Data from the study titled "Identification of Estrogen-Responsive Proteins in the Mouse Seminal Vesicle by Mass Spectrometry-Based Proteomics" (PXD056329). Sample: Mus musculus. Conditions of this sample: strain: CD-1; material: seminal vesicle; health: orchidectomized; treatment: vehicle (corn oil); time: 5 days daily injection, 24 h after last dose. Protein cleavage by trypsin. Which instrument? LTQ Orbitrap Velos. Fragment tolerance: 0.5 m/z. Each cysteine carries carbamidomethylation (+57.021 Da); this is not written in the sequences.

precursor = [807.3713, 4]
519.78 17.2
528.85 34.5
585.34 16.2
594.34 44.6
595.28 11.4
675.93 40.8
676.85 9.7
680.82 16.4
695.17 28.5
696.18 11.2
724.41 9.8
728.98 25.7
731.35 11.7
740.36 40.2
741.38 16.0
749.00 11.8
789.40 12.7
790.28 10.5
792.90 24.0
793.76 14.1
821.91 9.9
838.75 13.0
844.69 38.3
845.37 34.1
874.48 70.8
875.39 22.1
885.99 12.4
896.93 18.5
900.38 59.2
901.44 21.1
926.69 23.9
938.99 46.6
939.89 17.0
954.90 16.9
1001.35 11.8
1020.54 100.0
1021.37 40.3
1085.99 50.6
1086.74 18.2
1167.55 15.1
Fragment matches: 728.98: y12(2+) | 792.90: y13(2+) +Q | 874.48: y14(2+) +Y | 938.99: y15(2+) +E | 1020.54: y16(2+) +Y | 680.82: y16(3+) | 1085.99: y17(2+) +M | 1167.55: y18(2+) +Y | 844.69: y20(3+) +PT | 695.17: b7 | 528.85: b10(2+) +PTY | 594.34: b11(2+) +M | 675.93: b12(2+) +Y | 740.36: b13(2+) +E | 821.91: b14(2+) +Y | 885.99: b15(2+) +Q | 731.35: b13-H2O(2+) | 696.18: b7 M+1
Plausible peptides:
- GHRDTGAPTYMYEYQYYPSFSSPQRPK, probability 90%
PTMs: none
Formula: C146H204N38O44S
Share of listed intensity explained: 59%
Backbone bonds with an ion: 8 of 26
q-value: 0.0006
Source protein: Carboxylesterase 1F (Ces1f, Q91WU0)
Position in protein: 434-460